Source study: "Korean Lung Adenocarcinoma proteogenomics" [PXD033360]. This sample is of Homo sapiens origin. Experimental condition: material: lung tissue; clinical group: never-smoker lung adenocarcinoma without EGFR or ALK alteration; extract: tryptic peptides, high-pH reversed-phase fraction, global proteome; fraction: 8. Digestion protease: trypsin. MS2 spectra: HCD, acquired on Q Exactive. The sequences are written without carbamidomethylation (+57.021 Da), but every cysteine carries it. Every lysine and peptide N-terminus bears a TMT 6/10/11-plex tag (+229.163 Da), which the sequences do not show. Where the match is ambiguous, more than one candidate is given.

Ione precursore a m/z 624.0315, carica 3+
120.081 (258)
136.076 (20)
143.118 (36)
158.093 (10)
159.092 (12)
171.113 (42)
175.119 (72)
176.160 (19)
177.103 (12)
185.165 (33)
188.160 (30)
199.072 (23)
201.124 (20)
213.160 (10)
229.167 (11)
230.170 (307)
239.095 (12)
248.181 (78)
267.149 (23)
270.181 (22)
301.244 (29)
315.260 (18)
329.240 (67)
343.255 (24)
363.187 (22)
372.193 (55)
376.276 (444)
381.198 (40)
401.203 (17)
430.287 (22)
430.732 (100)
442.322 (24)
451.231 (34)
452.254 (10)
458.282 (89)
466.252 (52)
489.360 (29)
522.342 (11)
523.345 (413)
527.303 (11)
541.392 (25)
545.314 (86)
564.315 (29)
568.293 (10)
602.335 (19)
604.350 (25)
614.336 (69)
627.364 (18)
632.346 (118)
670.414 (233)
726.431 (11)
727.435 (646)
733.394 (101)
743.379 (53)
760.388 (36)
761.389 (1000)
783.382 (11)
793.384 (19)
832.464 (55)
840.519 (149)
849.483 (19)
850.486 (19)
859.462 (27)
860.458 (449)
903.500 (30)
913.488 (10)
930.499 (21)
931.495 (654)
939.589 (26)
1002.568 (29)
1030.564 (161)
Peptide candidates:
1. VESSEVAVIGFFK (confident, 99%)
Elemental formula: C82[13C]8H142N16[15N]2O24
Calculated monoisotopic mass: 1869.0653 Da
Explained intensity: 85%
Bonds covered: 12 of 12
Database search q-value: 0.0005
Neutral mass: 1869.073 Da
Specificity: one end was not made by the enzyme
Assigned peaks: 376.28 = y1+, 523.35 = y2+, 670.41 = y3+, 727.44 = y4+, 840.52 = y5+, 939.59 = y6+, 329.24 = b1+, 458.28 = b2+, 545.31 = b3+, 632.35 = b4+, 761.39 = b5+, 860.46 = b6+, 931.50 = b7+, 1030.56 = b8+, 527.30 = b3-H2O+, 614.34 = b4-H2O+, 743.38 = b5-H2O+, 913.49 = b7-H2O+, 301.24 = a1+, 430.29 = a2+, 604.35 = a4+, 733.39 = a5+, 832.46 = a6+, 903.50 = a7+, 1002.57 = a8+, 143.12 = internal VA-CO, 171.11 = internal VA, 185.17 = internal VI-CO, 213.16 = internal VI, 270.18 = internal VAV, 120.08 = immonium F, 230.17 = tag ion